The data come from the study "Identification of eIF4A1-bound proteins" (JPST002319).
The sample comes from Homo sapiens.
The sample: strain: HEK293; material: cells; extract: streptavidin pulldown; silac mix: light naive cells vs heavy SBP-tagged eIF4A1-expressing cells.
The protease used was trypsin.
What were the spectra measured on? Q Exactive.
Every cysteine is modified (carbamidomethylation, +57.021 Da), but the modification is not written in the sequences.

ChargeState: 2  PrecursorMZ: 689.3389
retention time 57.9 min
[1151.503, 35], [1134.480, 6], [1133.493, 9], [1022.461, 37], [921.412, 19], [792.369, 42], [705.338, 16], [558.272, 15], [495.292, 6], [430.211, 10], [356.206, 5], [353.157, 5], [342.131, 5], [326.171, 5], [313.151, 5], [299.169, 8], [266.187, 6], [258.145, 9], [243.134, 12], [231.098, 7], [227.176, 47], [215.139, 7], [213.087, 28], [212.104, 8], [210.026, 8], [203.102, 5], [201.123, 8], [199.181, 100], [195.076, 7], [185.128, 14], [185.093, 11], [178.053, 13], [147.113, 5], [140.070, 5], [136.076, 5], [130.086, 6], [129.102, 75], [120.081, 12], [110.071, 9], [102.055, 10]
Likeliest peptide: LLETESFQMNR(+10.01) [very strong]
Modifications: a heavy SILAC label on R11
Calculated monoisotopic mass: 1376.6634 Da
Precursor error: -0.1 ppm
Source protein: Acetyl-CoA carboxylase 1 (ACACA, Q13085)
Location: 597-607
Organism: Homo sapiens
Explained peaks: immonium E 102.06, immonium F 120.08, y1 185.13, a2 199.18, internal ET-CO 203.10, internal ET-H2O 213.09, internal LE-CO 215.14, b2 227.18, internal ET 231.10, internal LE 243.13, y2 299.17, y3 430.21, y4 558.27, y5 705.34, y6 792.37, y7 921.41, y8 1022.46, y9-H2O 1133.49, y9-NH3 1134.48, y9 1151.50